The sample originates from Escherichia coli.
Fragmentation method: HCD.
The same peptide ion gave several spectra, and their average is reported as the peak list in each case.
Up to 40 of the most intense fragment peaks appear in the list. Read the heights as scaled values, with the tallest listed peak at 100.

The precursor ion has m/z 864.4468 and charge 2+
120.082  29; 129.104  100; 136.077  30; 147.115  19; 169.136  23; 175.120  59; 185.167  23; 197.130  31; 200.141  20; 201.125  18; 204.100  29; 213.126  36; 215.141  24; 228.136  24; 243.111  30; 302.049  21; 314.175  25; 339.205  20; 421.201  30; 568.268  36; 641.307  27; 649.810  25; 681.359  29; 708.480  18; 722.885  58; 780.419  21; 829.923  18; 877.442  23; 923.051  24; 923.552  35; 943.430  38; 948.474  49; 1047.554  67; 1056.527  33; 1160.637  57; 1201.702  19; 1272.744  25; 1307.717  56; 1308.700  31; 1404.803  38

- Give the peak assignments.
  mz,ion
175.120,y1
877.442,y8
948.474,y9
1047.554,y10
1160.637,y11
1307.717,y12
722.885,y13(2+)
421.201,b3
568.268,b4
681.359,b5
780.419,b6
120.082,imm(F)
1308.700,y12+i

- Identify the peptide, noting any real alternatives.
  PWHFIVASTEEGKAR
How sure: 0.99
Next best: n/a

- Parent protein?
  Oxygen-insensitive NAD(P)H nitroreductase (nfsB, P38489), residues 45 to 59.

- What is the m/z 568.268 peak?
  The ion b4 gives the peak at m/z 568.268; it corresponds to the first 4 residues (PWHF), charge 1+.